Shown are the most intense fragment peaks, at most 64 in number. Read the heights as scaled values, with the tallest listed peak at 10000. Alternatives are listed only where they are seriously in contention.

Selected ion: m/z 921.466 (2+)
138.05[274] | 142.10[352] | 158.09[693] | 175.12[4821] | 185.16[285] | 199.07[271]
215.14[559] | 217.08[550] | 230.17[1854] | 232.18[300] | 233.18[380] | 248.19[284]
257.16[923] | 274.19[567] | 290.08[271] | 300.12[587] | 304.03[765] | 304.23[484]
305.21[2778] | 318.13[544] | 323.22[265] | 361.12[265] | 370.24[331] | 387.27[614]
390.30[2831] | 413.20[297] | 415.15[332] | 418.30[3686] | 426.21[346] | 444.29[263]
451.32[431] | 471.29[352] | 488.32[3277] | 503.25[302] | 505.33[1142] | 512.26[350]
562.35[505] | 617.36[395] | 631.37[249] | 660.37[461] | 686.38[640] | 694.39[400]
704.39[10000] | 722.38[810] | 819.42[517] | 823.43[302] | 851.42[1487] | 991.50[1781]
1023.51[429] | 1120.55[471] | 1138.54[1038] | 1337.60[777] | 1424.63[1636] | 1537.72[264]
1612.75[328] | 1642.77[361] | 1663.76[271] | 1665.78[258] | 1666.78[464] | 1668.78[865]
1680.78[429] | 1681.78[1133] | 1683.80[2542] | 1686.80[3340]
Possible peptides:
1. [+304.2071]-LSGC[+57.0215]EATDSETLVR (prob. 99%)
Formula: C69[13C]7H129N19[15N]2O29S; Theoretical neutral mass: 1840.9161 Da; Cleavages seen: 12 of 13; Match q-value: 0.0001; Observed mass: 1840.917 Da; Order taken from the database: A6-T7
Fragment matches: 175.12 is y1, 274.19 is y2, 387.27 is y3, 488.32 is y4, 617.36 is y5, 704.39 is y6, 819.42 is y7, 991.50 is y9, 1120.55 is y10, 1337.60 is y12, 1424.63 is y13, 418.30 is b1, 505.33 is b2, 562.35 is b3, 722.38 is b4, 851.42 is b5, 1023.51 is b7, 1138.54 is b8, 158.09 is y1-NH3, 257.16 is y2-NH3, 370.24 is y3-NH3, 471.29 is y4-NH3, 686.38 is y6-H2O, 390.30 is a1, 694.39 is a4, 823.43 is a5, 199.07 is TD-H2O internal, 215.14 is TL internal, 217.08 is TD internal, 290.08 is C[+57.0215]E internal, 300.12 is SET-H2O internal, 318.13 is SET internal, 361.12 is C[+57.0215]EA internal, 305.21 is cleaved tag

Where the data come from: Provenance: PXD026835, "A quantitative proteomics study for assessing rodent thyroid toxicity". This one is from Rattus norvegicus. Sample conditions: strain: Wistar (RjHan:WI), male; material: liver; fraction: 2. Proteolytic enzyme: trypsin. Instrument: Q Exactive HF (fragmentation by HCD).